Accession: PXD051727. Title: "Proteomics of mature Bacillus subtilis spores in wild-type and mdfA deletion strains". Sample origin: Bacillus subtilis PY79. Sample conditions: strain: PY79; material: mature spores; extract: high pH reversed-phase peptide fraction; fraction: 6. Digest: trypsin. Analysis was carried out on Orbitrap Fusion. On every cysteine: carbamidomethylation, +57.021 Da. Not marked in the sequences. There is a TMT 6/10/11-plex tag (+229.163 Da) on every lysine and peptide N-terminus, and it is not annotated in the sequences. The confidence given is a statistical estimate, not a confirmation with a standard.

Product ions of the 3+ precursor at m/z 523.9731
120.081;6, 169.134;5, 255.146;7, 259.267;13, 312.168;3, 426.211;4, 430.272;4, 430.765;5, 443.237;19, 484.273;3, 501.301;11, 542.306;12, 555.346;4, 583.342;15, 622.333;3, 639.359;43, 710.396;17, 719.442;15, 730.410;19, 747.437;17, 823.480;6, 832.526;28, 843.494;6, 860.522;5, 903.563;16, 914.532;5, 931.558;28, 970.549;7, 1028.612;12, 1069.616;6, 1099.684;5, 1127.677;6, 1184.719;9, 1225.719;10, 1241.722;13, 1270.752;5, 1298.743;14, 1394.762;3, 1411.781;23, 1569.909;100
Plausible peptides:
1) DRVFIAPVGGGPR, 99%
Mods: only the fixed ones
Chemical formula: C68[13C]4H117N20[15N]O18
Precursor error: -1.0 ppm
Explained intensity: 89%
Protein match: Uncharacterized protein YodI (yodI, O34654)
Taxon: Bacillus subtilis
Precursor neutral mass: 1568.897 Da
Order not shown by the fragments: P12-R13
Annotation: [(443.237, "y5"), (542.306, "y6"), (639.359, "y7"), (710.396, "y8"), (823.480, "y9"), (970.549, "y10"), (1069.616, "y11"), (1225.719, "y12"), (501.301, "b2"), (747.437, "b4"), (860.522, "b5"), (430.765, "b5²⁺"), (931.558, "b6"), (1028.612, "b7"), (1127.677, "b8"), (1241.722, "b10"), (1298.743, "b11"), (255.146, "y2-NH3"), (312.168, "y3-NH3"), (426.211, "y5-NH3"), (622.333, "y7-NH3"), (484.273, "b2-NH3"), (583.342, "b3-NH3"), (730.410, "b4-NH3"), (843.494, "b5-NH3"), (914.532, "b6-NH3"), (719.442, "a4"), (832.526, "a5"), (903.563, "a6"), (1099.684, "a8"), (1270.752, "a11"), (1569.909, "parent"), (120.081, "F immonium")]